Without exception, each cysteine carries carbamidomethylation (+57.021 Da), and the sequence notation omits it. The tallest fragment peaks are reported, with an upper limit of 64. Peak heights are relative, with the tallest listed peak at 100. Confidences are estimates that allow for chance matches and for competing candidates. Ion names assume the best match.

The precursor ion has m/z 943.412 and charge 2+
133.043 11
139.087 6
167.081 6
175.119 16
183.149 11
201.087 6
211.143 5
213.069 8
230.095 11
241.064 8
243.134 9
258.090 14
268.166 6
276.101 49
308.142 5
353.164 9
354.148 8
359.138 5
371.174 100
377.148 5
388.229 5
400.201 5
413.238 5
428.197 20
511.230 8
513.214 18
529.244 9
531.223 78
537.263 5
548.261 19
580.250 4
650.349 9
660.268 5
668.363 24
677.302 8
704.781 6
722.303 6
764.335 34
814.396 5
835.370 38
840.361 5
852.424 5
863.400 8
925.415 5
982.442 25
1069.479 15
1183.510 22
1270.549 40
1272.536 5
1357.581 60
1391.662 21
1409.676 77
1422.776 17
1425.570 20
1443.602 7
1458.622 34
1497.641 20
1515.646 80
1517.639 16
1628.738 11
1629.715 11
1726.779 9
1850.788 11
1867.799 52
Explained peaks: 175.119 -> y1 +R, 388.229 -> y3 +NV, 548.261 -> y4 +C, 677.302 -> y5 +E, 764.335 -> y6 +S, 835.370 -> y7 +A, 982.442 -> y8 +F, 1069.479 -> y9 +S, 1183.510 -> y10 +N, 1270.549 -> y11 +S, 1357.581 -> y12 +S, 1458.622 -> y13 +T, 1515.646 -> y14 +G, 1628.738 -> y15 +L, 863.400 -> y16^2 +P, 258.090 -> b2 +CP, 371.174 -> b3 +L, 428.197 -> b4 +G, 529.244 -> b5 +T, 1497.641 -> y14-H2O, 353.164 -> b3-H2O, 511.230 -> b5-H2O, 133.043 -> a1, 230.095 -> a2, 400.201 -> a4, 183.149 -> int(PL-CO), 211.143 -> int(PL), 268.166 -> int(PLG)
Match: CPLGTSSNSFASECNVR (0.99)
Chemical formula: C75H120N24O29S2; Calculated mass: 1884.8094 Da; Matched intensity: 54%; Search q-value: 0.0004; From protein: Laminin EGF-like domain-containing protein (NEMVEDRAFT_v1g111045, A7SAG7); Position in protein: 56-72; Neutral mass: 1884.809 Da

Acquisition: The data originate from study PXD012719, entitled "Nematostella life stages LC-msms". The biological material was derived from Nematostella vectensis. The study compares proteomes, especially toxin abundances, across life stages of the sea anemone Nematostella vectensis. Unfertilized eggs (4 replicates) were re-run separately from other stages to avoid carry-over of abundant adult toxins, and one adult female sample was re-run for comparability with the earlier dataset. The sample was digested using trypsin. Instrument | Q Exactive. The software merged each recognised isotope cluster into one peak at charge 1.